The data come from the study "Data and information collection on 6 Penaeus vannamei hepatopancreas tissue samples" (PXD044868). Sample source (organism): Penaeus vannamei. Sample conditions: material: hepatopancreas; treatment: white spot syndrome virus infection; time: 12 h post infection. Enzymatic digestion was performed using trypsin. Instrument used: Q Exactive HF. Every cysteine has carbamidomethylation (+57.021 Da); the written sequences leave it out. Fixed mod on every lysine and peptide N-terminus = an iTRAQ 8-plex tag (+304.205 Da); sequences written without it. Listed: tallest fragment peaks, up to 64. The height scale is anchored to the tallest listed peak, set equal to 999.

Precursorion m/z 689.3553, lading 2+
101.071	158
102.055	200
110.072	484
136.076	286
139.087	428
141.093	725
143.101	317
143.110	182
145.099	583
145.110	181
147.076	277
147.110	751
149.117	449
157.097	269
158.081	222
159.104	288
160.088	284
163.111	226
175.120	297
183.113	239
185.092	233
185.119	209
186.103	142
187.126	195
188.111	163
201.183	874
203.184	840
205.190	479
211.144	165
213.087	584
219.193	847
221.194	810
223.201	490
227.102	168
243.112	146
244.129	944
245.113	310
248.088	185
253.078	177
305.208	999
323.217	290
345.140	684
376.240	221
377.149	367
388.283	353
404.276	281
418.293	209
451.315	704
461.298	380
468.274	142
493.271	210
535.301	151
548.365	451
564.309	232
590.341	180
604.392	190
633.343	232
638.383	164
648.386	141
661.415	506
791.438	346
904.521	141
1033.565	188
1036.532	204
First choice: GMALNLEPDN
ID confidence: medium, 70%
Next best: none of these - very low, 30%
Observed mass: 1376.696 Da
Peak labels: {"248.088": "y2 +DN", "345.140": "y3 +P", "493.271": "b2 +GM", "564.309": "b3 +A", "791.438": "b5 +LN", "904.521": "b6 +L", "1033.565": "b7 +E", "102.055": "imm E"}